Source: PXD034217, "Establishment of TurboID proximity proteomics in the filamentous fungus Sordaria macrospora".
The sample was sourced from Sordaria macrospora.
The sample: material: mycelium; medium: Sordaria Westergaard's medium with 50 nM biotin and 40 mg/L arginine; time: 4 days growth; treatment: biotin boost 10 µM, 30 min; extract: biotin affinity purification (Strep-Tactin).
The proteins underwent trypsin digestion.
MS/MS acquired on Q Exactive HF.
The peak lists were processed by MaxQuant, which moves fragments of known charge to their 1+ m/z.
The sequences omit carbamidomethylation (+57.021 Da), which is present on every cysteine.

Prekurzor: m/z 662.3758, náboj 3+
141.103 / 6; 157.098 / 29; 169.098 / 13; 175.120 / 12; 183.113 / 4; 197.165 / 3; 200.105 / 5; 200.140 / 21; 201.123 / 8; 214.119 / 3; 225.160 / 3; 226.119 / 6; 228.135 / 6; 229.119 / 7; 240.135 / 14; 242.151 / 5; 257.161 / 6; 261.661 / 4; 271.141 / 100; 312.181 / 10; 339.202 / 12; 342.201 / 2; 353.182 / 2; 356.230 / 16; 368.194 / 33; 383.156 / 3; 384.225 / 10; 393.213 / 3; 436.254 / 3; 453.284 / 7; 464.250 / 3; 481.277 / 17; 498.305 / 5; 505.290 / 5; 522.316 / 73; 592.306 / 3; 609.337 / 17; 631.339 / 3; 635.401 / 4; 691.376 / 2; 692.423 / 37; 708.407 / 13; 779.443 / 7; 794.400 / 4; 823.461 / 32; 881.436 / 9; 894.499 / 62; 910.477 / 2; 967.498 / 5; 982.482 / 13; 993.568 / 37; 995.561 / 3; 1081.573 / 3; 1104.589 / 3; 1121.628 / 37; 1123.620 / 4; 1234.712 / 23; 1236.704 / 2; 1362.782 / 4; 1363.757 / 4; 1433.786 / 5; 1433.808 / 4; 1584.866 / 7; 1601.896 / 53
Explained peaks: y1 = 175.120, y2 = 312.181, y4 = 522.316, y4 2+ = 261.661, y5 = 635.401, y6 = 692.423, y7 = 823.461, y8 = 894.499, y9 = 993.568, y10 = 1121.628, y11 = 1234.712, y12 = 1362.782, y13 = 1433.808, y15 = 1601.896, b2 = 157.098, b3 = 271.141, b4 = 384.225, b5 = 481.277, y4-NH3 = 505.290, y15-NH3 = 1584.866, b5-NH3 = 464.250, a4 = 356.230, a5 = 453.284, int(PA-CO) = 141.103, int(PA) = 169.098, int(AQ) = 200.105, int(NL-CO) = 200.140, int(VN) = 214.119, int(NL) = 228.135, int(PAA) = 240.135, int(QL) = 242.151, int(PAAQ) = 368.194, int(PAAQLQ) = 609.337
Hits: {"GVNLPAAQLQVAMGIPLHR": 0.99}
PTMs: none
Precursor mass error: +0.8 ppm
Protein match: Biotin carboxylase (SMACR_09567, A0A8S8ZG96)
Location: 388-406
Cleavage: one end was not made by the enzyme